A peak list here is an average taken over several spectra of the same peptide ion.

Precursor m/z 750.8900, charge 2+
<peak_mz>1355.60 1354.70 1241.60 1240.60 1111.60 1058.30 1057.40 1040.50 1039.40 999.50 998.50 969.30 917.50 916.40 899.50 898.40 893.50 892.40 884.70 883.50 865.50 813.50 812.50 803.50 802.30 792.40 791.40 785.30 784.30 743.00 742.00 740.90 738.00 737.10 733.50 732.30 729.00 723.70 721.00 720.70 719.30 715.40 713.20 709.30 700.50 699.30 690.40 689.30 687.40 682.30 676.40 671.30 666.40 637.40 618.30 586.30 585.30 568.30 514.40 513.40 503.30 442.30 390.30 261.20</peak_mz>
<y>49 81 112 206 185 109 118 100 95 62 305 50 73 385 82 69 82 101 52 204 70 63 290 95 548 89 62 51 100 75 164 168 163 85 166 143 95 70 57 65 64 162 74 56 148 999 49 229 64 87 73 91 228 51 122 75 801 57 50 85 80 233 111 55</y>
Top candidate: M(+15.99)IELDAINPNNLK
Conf.: 99%
Calculated monoisotopic mass: 1499.7654 Da
Protein: Uncharacterized N-acetyltransferase C663.13c (SPCC663.13c, O74519)
Protein positions: 1-13
Organism: Schizosaccharomyces pombe
Matched peaks: 261.20 [b2], 390.30 [b3], 442.30 [y8^2], 503.30 [b4], 568.30 [y5-NH3], 585.30 [y5], 586.30 [y5+i], 618.30 [b5], 671.30 [b6-H2O], 682.30 [y6-NH3], 689.30 [b6], 690.40 [b6+i], 699.30 [y6], 784.30 [b7-H2O], 785.30 [b7-H2O+i], 802.30 [b7], 812.50 [y7], 813.50 [y7+i], 865.50 [y8-H2O], 883.50 [y8], 898.40 [b8-H2O], 899.50 [b8-NH3], 916.40 [b8], 917.50 [b8+i], 998.50 [y9], 999.50 [y9+i], 1111.60 [y10], 1240.60 [y11], 1241.60 [b11], 1354.70 [b12], 1355.60 [b12+i]

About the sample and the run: The sample material stems from Schizosaccharomyces pombe. The data were collected using CID fragmentation. Fragment tolerance: 0.5 m/z.